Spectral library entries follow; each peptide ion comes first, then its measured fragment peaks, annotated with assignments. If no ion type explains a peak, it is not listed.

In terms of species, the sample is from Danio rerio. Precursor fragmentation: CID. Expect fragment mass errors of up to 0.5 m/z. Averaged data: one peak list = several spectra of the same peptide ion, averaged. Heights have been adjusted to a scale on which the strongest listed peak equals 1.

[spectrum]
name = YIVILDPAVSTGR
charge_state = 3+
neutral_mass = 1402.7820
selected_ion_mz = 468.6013
mass|norm. int.|Annotation
462.6|1.00|precursor-H2O+++
420.0|0.65|y4+
492.6|0.64|b9++
519.0|0.24|y5+
885.4|0.20|b8+
344.0|0.18|y7++
443.4|0.18|b8++
421.0|0.16|y4+ isotope
602.4|0.13|b5+
333.0|0.11|y3+
536.4|0.11|b10++
458.4|0.10|y9++
520.0|0.10|y5+ isotope
514.6|0.10|y10++
401.8|0.09|y8++
407.8|0.09|b7++
717.4|0.08|b6+
489.0|0.08|b4+
ID confidence: secure, 99%

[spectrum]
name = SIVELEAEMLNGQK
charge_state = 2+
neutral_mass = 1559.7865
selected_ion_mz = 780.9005
mass|norm. int.|Annotation
1115.6|1.00|b10+
772.0|0.95|precursor-H2O++
429.2|0.55|b4+
1116.6|0.50|b10+ isotope
690.4|0.50|y6+
1002.6|0.42|b9+
819.4|0.39|y7+
890.4|0.37|y8+
871.4|0.33|b8+
1097.6|0.33|b10-H2O+
984.4|0.32|b9-H2O+
1229.6|0.31|b11+
653.4|0.31|b6-H2O+
332.2|0.30|y3+
559.4|0.29|y5+
691.6|0.28|y6+ isotope
853.4|0.27|b8-H2O+
1003.6|0.25|b9+ isotope
802.4|0.25|y7-NH3+
872.6|0.23|b8+ isotope
672.4|0.23|y6-H2O+
524.4|0.23|b5-H2O+
542.4|0.23|b5+
725.4|0.20|b7-NH3+
1414.6|0.19|b13+
891.6|0.19|y8+ isotope
430.2|0.17|b4+ isotope
681.0|0.17|y12++
ID confidence: secure, 99%

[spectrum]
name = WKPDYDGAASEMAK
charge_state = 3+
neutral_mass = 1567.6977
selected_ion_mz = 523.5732
mass|norm. int.|Annotation
636.4|1.00|y6+
517.6|0.97|precursor-H2O+++
565.4|0.84|y5+
458.2|0.47|b8-H2O++
637.4|0.40|y6+ isotope
502.8|0.25|b9++
805.4|0.25|b6+
382.8|0.18|y8++
478.4|0.15|y4+
315.2|0.13|b2+
673.4|0.11|b5-NH3+
627.8|0.10|y12++
610.8|0.09|b11++
933.6|0.08|b8+
ID confidence: secure, 99%

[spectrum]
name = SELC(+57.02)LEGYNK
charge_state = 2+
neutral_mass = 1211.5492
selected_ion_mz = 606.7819
mass|norm. int.|Annotation
481.2|1.00|y4+
498.8|0.84|y8++
723.4|0.77|y6+
996.6|0.75|y8+
883.4|0.57|y7+
997.6|0.39|y8+ isotope
597.8|0.36|precursor-H2O++
217.0|0.31|b2+
732.4|0.30|b6+
714.4|0.29|b6-H2O+
330.2|0.26|b3+
482.2|0.24|y4+ isotope
952.4|0.21|b8+
490.2|0.20|b4+
953.4|0.15|b8+ isotope
610.4|0.14|y5+
934.4|0.13|b8-H2O+
715.4|0.12|b6-H2O+ isotope
1066.6|0.12|b9+
424.2|0.11|y3+
789.4|0.09|b7+
1049.4|0.09|b9-NH3+
ID confidence: secure, 99%